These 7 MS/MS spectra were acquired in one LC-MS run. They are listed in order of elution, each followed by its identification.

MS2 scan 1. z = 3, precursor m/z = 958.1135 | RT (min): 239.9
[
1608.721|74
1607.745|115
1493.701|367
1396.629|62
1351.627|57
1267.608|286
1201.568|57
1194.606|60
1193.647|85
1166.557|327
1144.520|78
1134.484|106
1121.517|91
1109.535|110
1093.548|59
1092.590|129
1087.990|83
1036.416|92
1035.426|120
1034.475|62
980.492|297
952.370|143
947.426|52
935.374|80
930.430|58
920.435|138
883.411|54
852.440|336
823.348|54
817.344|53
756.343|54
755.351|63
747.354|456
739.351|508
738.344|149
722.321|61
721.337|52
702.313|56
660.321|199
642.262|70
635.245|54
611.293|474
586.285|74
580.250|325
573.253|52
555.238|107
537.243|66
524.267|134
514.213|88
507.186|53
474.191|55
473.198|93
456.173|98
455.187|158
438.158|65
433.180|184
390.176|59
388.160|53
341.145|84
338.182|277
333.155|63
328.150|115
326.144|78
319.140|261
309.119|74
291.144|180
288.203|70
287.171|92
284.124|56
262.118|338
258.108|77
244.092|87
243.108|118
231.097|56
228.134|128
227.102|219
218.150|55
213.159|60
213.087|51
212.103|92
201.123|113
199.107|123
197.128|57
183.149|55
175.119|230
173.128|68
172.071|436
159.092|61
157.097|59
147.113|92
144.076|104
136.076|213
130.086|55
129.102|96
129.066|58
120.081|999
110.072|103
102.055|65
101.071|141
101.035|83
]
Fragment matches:
y1 +R	175.119
y2 +Y	338.182
y4 +SW	611.293
y5 +Q	739.351
y6 +I	852.440
y7 +Q	980.492
y8 +E	1109.535
y9 +G	1166.557
y10 +T	1267.608
y12 +PE	1493.701
y12^2	747.354
y13 +N	1607.745
b1 +[Carbamyl]-G	101.035
b2 +A	172.071
b3 +F	319.140
b4 +N	433.180
b5 +F	580.250
b8 +DQE	952.370
y5-H2O	721.337
y5-NH3	722.321
y12-H2O^2	738.344
b10-H2O	1134.484
a2	144.076
a3	291.144
internal TV-CO	173.128
internal PE-CO	199.107
internal TV	201.123
internal NP	212.103
internal ET-H2O	213.087
internal VI	213.159
internal PE	227.102
internal IN	228.134
internal ET	231.097
internal DQ	244.092
internal QE	258.108
internal FN	262.118
internal PET	328.150
internal AFN	333.155
internal NPE	341.145
internal PETGE	514.213
imm. Q	101.071
imm. E	102.055
imm. F	120.081
imm. Y	136.076
imm. W	159.092
Interpretation: [Carbamyl]-GAFNFDQETVINPETGEQIQSWYR
Conf.: 99%
Mods: carbamylation on the N-terminus; Monoisotopic mass: 2871.3100 Da; Source protein: Dipeptidyl peptidase 3 (DPP3, Q9NY33); Order not shown by the fragments: D6-E8, T9-I11, P13-E14, S21-W22

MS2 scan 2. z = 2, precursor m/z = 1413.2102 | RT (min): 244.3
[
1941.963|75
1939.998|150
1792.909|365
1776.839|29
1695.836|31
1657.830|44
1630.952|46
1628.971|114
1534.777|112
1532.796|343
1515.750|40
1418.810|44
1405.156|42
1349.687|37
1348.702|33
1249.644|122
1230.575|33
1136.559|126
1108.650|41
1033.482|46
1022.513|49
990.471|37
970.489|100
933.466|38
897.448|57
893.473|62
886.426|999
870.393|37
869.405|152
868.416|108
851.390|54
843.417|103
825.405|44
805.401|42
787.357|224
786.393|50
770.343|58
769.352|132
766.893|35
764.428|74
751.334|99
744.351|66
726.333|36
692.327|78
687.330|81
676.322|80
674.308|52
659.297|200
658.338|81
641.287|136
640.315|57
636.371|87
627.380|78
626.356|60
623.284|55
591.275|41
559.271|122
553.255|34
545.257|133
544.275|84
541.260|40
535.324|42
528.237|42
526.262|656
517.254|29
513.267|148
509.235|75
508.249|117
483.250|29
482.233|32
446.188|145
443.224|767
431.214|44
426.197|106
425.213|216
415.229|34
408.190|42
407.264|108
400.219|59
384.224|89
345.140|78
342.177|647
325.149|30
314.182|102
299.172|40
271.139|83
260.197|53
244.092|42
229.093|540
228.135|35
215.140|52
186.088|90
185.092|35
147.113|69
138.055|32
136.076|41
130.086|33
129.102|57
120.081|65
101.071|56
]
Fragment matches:
y1 +K	147.113
y2 +L	260.197
y3 +F	407.264
y4 +Q	535.324
y5 +T	636.371
y6 +Q	764.428
y7 +E	893.473
y8 +E	1022.513
y9 +N	1136.559
y10 +L	1249.644
y11 +V	1348.702
y13 +PS	1532.796
y13^2	766.893
y15 +PY	1792.909
y16^2 +F	970.489
b2 +[Carbamyl]-GQ	229.093
b3 +L	342.177
b4 +T	443.224
b5 +T	544.275
b6 +D	659.297
b7 +Q	787.357
b8 +V	886.426
y1-H2O	129.102
y1-NH3	130.086
b3-NH3	325.149
b4-H2O	425.213
b4-NH3	426.197
b5-H2O	526.262
b6-H2O	641.287
b7-H2O	769.352
b8-H2O	868.416
b8-NH3	869.405
a3	314.182
a4	415.229
internal PS	185.092
internal LT	215.140
internal QV	228.135
internal DQ	244.092
internal TDQ	345.140
internal FPY	408.190
internal LTTD	431.214
internal TTDQ	446.188
imm. Q	101.071
imm. F	120.081
imm. Y	136.076
Interpretation: [Carbamyl]-GQLTTDQVFPYPSVLNEEQTQFLK
Conf.: 99%
Mods: carbamylation on the N-terminus; Monoisotopic mass: 2824.3919 Da; Source protein: Very long-chain specific acyl-CoA dehydrogenase, mitochondrial (ACADVL, P49748); Order not shown by the fragments: G1-Q2, P10-Y11, P12-S13

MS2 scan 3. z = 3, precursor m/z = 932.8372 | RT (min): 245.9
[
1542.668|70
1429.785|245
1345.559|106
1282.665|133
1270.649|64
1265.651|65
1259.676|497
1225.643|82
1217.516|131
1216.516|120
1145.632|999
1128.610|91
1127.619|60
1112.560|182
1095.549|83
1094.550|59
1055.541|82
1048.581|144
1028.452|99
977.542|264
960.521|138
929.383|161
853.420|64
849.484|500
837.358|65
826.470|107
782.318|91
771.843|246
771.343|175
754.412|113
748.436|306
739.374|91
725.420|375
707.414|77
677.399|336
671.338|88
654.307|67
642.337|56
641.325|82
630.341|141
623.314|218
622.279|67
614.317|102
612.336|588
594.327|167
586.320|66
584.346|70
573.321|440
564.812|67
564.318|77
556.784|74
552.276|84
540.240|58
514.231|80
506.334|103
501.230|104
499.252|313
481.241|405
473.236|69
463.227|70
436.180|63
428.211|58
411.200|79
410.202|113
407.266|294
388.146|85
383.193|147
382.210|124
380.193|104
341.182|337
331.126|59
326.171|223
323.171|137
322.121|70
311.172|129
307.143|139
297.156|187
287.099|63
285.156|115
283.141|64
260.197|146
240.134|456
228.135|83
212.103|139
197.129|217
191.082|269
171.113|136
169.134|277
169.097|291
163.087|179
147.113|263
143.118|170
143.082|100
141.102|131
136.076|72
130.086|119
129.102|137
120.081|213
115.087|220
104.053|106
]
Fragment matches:
y1 +K	147.113
y2 +L	260.197
y3 +F	407.266
y4 +V	506.334
y6 +GN	677.399
y7 +A	748.436
y8 +T	849.484
y9 +Q	977.542
y10 +A	1048.581
y11 +P	1145.632
y11^2	573.321
y12 +N	1259.676
y12^2	630.341
y14 +GI	1429.785
b1 +[Carbamyl]-V	143.082
b2 +P	240.134
b3 +A	311.172
b4 +A	382.210
b7 +TSA	641.325
b8 +I	754.412
y1-H2O	129.102
y1-NH3	130.086
y9-NH3	960.521
y11-H2O	1127.619
y11-NH3	1128.610
y11-H2O^2	564.318
y11-NH3^2	564.812
b6-H2O	552.276
b7-H2O	623.314
a1	115.087
internal PA-CO	141.102
internal GI-CO	143.118
internal PA	169.097
internal GI	171.113
internal NP	212.103
internal IN	228.135
internal NPA	283.141
internal GIN	285.156
internal NDG	287.099
internal PAQ	297.156
internal TND	331.126
internal PAAT	341.182
internal TNDG	388.146
internal NPAQ	411.200
internal PAATS	428.211
internal PAATSA	499.252
imm. F	120.081
Interpretation: [Carbamyl]-VPAATSAIITNDGIGINPAQTAGNVFLK
Conf.: 99%
Mods: carbamylation on the N-terminus; Monoisotopic mass: 2795.4818 Da; Source protein: Ubiquitin-fold modifier 1 (UFM1, P61960); Order not shown by the fragments: T5-A7, I9-I14, G15-I16, G23-N24

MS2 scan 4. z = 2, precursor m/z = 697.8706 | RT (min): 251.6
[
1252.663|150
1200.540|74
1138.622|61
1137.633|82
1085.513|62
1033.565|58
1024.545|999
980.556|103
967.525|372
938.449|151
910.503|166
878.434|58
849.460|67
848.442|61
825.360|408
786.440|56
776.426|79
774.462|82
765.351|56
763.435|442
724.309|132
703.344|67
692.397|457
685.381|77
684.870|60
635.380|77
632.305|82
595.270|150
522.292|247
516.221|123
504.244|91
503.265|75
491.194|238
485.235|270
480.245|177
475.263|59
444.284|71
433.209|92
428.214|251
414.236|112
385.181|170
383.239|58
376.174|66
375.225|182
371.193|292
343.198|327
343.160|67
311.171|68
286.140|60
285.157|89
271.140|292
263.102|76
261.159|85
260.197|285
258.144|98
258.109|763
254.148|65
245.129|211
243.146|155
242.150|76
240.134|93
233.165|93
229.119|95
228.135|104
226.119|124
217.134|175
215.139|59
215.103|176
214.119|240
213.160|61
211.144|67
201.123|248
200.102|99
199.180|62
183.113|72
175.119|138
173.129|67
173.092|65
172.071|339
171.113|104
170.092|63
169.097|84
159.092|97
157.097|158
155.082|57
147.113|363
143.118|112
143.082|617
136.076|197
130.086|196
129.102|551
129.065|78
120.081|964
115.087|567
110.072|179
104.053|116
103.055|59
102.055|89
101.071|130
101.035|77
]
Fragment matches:
y1 +K	147.113
y2 +L	260.197
y3 +D	375.225
y4 +F	522.292
y5 +L	635.380
y6 +G	692.397
y7 +A	763.435
y8 +F	910.503
y9 +G	967.525
y10 +G	1024.545
y11 +L	1137.633
y12 +D	1252.663
b1 +[Carbamyl]-V	143.082
b2 +D	258.109
b3 +L	371.193
b4 +G	428.214
b5 +G	485.235
b6 +F	632.305
b7 +A	703.344
y1-H2O	129.102
y1-NH3	130.086
y9-H2O^2	475.263
a1	115.087
a3	343.198
internal AG-CO	101.071
internal AG	129.065
internal LG-CO	143.118
internal LG	171.113
internal DL-CO	201.123
internal LGG	228.135
internal DL	229.119
internal LF-CO	233.165
internal AGL	242.150
internal LF	261.159
internal FD	263.102
internal DLG	286.140
internal DLGG	343.160
internal GLFD	433.209
imm. F	120.081
Interpretation: [Carbamyl]-VDLGGFAGLFDLK
Conf.: 99%
Mods: carbamylation on the N-terminus; Monoisotopic mass: 1393.7242 Da; Source protein: Trifunctional purine biosynthetic protein adenosine-3 (GART, P22102); Order not shown by the fragments: none

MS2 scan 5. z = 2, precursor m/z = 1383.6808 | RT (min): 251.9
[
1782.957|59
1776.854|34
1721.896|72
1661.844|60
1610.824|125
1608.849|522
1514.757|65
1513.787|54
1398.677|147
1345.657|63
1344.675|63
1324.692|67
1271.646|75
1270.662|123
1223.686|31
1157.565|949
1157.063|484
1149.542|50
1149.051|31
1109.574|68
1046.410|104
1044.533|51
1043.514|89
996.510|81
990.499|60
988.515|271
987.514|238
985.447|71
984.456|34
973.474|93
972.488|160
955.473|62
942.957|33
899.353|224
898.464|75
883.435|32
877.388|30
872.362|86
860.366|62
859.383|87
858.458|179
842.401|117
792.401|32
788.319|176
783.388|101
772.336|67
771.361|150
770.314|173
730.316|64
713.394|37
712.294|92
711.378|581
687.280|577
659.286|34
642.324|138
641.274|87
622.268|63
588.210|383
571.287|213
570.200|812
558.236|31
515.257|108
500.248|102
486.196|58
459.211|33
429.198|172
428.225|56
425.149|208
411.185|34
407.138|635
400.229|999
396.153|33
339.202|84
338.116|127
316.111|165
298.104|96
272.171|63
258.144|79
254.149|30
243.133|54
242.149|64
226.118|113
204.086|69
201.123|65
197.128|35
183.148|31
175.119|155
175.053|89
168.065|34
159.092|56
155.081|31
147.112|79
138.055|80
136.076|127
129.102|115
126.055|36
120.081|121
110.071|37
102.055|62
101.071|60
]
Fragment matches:
y1 +R	175.119
y3 +PQ	400.229
y4 +D	515.257
y6 +PV	711.378
y8 +NF	972.488
y10 +NA	1157.565
y11 +I	1270.662
y14 +PQL	1608.849
b15-H2O	1776.854
internal LPQ	339.202
internal VTEE	459.211
imm. Q	101.071
imm. E	102.055
imm. F	120.081
imm. Y	136.076
Interpretation: [Acetyl]-MYSYVTEELPQLINANFPVDPQR
Conf.: 99%
Mods: acetylation on the N-terminus; Monoisotopic mass: 2765.3371 Da; Source protein: S-formylglutathione hydrolase (ESD, P10768); Order not shown by the fragments: M1-L9, P10-L12, N14-A15, N16-F17, P18-V19, P21-Q22

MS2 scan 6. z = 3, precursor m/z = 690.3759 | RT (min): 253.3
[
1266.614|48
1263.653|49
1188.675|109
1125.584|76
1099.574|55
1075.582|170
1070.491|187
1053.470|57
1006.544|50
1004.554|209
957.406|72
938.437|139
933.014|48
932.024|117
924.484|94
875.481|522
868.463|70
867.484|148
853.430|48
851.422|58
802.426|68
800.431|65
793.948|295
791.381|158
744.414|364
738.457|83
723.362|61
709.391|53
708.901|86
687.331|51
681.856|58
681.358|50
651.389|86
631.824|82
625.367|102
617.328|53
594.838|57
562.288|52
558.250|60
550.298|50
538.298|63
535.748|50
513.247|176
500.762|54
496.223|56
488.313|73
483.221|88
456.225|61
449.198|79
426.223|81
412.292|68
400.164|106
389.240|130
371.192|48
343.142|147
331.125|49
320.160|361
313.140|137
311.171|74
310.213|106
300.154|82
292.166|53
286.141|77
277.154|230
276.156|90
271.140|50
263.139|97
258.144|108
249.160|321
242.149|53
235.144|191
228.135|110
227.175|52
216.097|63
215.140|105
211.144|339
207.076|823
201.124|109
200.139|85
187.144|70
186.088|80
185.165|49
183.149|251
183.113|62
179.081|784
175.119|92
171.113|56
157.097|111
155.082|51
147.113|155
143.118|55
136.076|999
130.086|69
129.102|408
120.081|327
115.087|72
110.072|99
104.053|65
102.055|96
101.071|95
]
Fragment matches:
y1 +K	147.113
y2 +E	276.156
y3 +L	389.240
y4 +V	488.313
y5 +H	625.367
y6 +I	738.457
y7 +E	867.484
y8 +H	1004.554
y9 +A	1075.582
y9^2	538.298
y10 +L	1188.675
y10^2	594.838
y11^2 +I	651.389
y12^2 +D	708.901
y13^2 +A	744.414
y14^2 +V	793.948
y15^2 +Y	875.481
y16^2 +I	932.024
b1 +[Carbamyl]-Y	207.076
b2 +I	320.160
b3 +Y	483.221
y1-H2O	129.102
y1-NH3	130.086
y2-H2O	258.144
a1	179.081
a2	292.166
internal VA-CO	143.118
internal VA	171.113
internal IL	227.175
internal YV-CO	235.144
internal IY-CO	249.160
internal YV	263.139
internal IY	277.154
internal VAD	286.141
internal ADI	300.154
imm. E	102.055
imm. H	110.072
imm. Y	136.076
Interpretation: [Carbamyl]-YIYVADILAHEIHVLEK
Conf.: 99%
Mods: carbamylation on the N-terminus; Monoisotopic mass: 2068.0993 Da; Source protein: Serum paraoxonase/arylesterase 2 (PON2, Q15165); Order not shown by the fragments: none

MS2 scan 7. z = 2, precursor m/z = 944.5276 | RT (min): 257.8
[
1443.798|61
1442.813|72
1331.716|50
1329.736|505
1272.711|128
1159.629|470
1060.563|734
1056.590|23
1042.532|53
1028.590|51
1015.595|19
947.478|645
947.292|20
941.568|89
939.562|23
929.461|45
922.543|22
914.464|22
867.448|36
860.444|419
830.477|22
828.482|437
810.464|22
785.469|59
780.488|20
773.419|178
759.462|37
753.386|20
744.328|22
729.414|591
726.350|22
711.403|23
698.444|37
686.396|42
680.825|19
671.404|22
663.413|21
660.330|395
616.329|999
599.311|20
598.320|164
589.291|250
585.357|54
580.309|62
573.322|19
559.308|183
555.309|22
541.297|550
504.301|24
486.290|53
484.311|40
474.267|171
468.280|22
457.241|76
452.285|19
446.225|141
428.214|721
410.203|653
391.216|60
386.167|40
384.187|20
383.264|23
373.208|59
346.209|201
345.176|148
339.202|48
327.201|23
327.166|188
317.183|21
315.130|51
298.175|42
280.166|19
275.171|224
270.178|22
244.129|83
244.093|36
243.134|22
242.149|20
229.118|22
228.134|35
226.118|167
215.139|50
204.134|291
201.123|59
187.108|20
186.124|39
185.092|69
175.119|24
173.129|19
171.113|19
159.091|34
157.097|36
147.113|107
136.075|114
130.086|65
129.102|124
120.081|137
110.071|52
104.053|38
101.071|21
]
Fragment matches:
y1 +K	147.113
y2 +G	204.134
y3 +A	275.171
y4 +A	346.209
y5 +Q	474.267
y6 +D	589.291
y7 +A	660.330
y8 +L	773.419
y9 +S	860.444
y10 +S	947.478
y11 +I	1060.563
y12 +V	1159.629
y13 +L	1272.711
y14 +G	1329.736
y15 +L	1442.813
b2 +[Carbamyl]-SL	244.129
b3 +T	345.176
b4 +T	446.225
b5 +L	559.308
b6 +G	616.329
b7 +L	729.414
b8 +V	828.482
b9 +I	941.568
b10 +S	1028.590
y1-H2O	129.102
y1-NH3	130.086
y2-H2O	186.124
y2-NH3	187.108
y5-NH3	457.241
y10-H2O	929.461
b2-H2O	226.118
b3-H2O	327.166
b4-H2O	428.214
b5-H2O	541.297
b6-H2O	598.320
b7-H2O	711.403
b8-H2O	810.464
a3	317.183
internal LG	171.113
internal IS-CO	173.129
internal IS	201.123
internal LT	215.139
internal DQ	244.093
internal ADQ	315.130
internal TTLG	373.208
internal LGLV	383.264
internal ADQA	386.167
imm. Q	101.071
Interpretation: [Carbamyl]-SLTTLGLVISSLADQAAGK
Conf.: 99%
Mods: carbamylation on the N-terminus; Monoisotopic mass: 1887.0313 Da; Source protein: Kinesin-like protein KIF13A (KIF13A, Q9H1H9); Order not shown by the fragments: S1-L2

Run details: Derived from Homo sapiens. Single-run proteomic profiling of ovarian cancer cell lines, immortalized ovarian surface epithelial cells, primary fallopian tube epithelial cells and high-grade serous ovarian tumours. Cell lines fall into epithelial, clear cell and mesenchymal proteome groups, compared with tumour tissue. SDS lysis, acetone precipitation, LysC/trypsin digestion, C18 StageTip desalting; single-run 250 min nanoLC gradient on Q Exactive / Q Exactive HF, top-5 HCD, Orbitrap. Recorded for this sample: material: cell line; strain: KURAMOCHI. Protease: trypsin. Fragmentation type: HCD.